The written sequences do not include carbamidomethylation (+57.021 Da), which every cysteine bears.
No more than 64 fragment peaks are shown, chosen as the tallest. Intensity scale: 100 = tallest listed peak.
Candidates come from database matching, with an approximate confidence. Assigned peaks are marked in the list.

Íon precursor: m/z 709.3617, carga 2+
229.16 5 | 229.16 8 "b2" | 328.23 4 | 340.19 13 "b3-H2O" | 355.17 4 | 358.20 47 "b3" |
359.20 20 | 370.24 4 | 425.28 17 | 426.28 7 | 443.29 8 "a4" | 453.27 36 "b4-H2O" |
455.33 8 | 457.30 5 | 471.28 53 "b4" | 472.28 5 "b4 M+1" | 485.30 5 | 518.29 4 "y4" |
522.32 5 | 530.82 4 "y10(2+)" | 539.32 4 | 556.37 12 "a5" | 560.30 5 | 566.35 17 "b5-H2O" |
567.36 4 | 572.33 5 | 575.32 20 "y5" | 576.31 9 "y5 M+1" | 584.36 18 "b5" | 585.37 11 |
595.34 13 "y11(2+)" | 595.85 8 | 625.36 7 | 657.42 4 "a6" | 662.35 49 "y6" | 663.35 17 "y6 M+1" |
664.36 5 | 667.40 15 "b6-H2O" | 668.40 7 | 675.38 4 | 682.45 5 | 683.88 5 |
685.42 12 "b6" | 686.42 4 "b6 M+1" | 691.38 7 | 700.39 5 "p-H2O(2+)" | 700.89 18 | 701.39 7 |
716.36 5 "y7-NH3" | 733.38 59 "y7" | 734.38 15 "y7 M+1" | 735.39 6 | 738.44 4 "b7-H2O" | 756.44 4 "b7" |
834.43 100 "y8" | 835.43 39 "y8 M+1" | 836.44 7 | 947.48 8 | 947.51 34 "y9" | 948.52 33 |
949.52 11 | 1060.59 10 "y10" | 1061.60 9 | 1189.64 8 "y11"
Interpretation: EVEILTASGEQNK (prob. 99%)
Modifications: none
Molecular formula: C59H100N16O24
Theoretical neutral mass: 1416.7096 Da
Precursor error: -0.6 ppm
Bond coverage: 8 of 12
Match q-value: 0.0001
Organism: Saccharomyces cerevisiae
Neutral mass: 1416.709 Da
Residues the ladder does not order: E1-V2, E10-K13

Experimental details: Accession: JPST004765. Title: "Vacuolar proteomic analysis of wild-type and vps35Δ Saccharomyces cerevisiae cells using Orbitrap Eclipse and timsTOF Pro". The sample originates from Saccharomyces cerevisiae. Sample conditions: strain: BY4741; material: isolated vacuoles; genotype: vps35 deletion; time: stationary phase. The peptides come from proteins digested with trypsin. The fragment scans are low resolution (about ±0.5 m/z).